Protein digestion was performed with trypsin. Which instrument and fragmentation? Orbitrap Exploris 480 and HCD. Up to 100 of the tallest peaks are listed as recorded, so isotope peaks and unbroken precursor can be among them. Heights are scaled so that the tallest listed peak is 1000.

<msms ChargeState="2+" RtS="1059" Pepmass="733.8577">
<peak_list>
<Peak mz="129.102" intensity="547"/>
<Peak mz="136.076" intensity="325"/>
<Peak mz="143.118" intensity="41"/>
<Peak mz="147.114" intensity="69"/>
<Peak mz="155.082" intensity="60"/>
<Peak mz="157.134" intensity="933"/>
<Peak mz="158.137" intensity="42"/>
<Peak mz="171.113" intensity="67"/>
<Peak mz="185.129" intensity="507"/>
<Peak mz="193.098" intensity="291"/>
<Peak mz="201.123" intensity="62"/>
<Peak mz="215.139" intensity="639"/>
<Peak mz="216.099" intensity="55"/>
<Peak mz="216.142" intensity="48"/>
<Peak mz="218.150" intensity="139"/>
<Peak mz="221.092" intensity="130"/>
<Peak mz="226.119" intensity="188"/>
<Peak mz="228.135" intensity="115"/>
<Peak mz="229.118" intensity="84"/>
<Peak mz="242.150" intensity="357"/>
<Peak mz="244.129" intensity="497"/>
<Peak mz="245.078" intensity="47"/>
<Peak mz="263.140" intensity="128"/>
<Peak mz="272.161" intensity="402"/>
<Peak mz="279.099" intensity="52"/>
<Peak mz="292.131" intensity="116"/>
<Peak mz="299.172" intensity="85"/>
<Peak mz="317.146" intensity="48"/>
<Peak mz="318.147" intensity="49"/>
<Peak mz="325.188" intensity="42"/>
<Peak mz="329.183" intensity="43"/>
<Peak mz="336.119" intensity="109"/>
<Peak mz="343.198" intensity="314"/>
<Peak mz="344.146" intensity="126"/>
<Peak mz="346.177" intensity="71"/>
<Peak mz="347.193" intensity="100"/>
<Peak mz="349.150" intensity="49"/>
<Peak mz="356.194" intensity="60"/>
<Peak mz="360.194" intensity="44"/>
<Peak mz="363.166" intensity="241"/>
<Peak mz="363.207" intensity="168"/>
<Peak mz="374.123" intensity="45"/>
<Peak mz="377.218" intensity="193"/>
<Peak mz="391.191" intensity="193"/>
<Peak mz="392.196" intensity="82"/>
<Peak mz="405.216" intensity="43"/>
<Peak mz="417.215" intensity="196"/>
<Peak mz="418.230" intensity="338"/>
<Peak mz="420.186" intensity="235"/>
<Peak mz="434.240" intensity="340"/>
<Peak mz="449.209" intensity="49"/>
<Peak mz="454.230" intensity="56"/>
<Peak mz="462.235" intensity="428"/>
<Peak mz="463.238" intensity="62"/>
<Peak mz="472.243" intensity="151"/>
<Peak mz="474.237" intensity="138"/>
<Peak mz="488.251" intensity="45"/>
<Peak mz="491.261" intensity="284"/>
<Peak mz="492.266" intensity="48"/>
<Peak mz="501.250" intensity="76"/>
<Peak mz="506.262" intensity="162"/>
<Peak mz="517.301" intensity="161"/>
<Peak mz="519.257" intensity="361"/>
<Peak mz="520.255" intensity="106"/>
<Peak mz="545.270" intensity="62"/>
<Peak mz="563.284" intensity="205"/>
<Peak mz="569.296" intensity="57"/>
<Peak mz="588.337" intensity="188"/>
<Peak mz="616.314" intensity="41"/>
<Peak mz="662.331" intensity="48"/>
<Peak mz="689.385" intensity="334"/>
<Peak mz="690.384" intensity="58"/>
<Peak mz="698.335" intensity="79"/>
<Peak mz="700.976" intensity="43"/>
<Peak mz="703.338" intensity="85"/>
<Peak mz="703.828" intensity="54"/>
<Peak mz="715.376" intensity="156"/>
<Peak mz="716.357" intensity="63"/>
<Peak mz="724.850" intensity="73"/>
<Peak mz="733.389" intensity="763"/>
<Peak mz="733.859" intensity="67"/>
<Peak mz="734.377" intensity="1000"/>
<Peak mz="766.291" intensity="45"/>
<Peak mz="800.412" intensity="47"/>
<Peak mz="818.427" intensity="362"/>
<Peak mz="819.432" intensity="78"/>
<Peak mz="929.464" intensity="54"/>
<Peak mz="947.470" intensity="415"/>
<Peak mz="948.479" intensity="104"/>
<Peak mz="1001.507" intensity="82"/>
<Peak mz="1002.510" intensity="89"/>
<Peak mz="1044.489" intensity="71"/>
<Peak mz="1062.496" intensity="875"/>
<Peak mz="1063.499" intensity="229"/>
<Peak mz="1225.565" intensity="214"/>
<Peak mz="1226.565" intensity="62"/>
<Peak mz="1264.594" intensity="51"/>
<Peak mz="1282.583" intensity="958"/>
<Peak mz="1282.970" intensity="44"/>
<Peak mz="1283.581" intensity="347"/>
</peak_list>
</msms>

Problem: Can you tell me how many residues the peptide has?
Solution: Number of residues: 14.

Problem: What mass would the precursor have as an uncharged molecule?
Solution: M = (m/z − 1.00728) × 2 = 1465.701 Da.

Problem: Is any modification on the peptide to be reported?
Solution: Nope.

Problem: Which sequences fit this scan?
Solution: ALGYDEETAVAEAK, confident

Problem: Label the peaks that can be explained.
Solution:
1282.58: y12
157.13: a2
1062.50: y10
129.10: y1-H2O
185.13: b2
947.47: y9
272.16: internal-TAV
818.43: y8
242.15: b3
1283.58: y12 isotope
418.23: y4
689.39: y7
136.08: Imm-Y
343.20: internal-TAVA
193.10: internal-GY-CO
1063.50: y10 isotope
1225.57: y11
377.22: a4
588.34: y6
517.30: y5
218.15: y2
474.24: y9^2
221.09: internal-GY
336.12: internal-GYD
948.48: y9 isotope
347.19: y3
698.34: y13^2
819.43: y8 isotope
724.85: p-H2O^2
1044.49: y10-H2O
147.11: y1
171.11: internal-LG
733.86: p^2
201.12: y2-NH3
1226.57: y11 isotope
690.38: y7 isotope
929.46: y9-H2O
279.10: internal-YD
245.08: internal-DE
800.41: y8-H2O
405.22: b4
329.18: y3-H2O
158.14: a2 isotope
143.12: internal-LG-CO